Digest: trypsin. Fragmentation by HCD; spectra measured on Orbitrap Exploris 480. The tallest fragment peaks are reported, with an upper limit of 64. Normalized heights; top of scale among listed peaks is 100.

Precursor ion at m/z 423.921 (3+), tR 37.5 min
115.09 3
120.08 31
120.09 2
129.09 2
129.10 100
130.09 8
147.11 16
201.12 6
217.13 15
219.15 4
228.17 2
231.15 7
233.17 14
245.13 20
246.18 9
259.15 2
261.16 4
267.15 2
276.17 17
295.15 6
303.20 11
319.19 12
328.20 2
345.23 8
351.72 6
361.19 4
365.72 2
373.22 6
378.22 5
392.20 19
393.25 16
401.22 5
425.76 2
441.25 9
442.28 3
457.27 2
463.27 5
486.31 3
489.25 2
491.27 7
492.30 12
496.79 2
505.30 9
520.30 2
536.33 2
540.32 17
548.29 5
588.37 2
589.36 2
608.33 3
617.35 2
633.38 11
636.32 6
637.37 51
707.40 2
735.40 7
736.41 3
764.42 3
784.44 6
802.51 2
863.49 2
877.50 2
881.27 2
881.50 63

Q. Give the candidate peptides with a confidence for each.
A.
- LFKPFPFFVK (prob. 99%)

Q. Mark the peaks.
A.
y1-H2O	129.10
y7	881.50
y5	637.37
F immonium	120.08
int(PF)	245.13
int(FPF)	392.20
y4	540.32
int(FK)	276.17
y1	147.11
y3	393.25
int(PF-CO)	217.13
a2	233.17
y5 2+	319.19
b5	633.38
y2	246.18
y8 2+	505.30
y7 2+	441.25
y1-NH3	130.09
int(PFFV)	491.27
int(FKP)	373.22
y6	784.44
int(PFPFF)	636.32
int(FF)	295.15
b2	261.16
b4	486.31
int(FF-CO)	267.15
int(PFPF)	489.25
b6 2+	365.72
y8-NH3 2+	496.79
int(FKPF)	520.30
y2-H2O	228.17
b7	877.50

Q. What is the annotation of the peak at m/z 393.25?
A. The ion observed at m/z 393.25 is y3. It represents the last 3 residues (FVK), charge 1+.

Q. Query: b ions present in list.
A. b2, b4, b5, b6 and b7.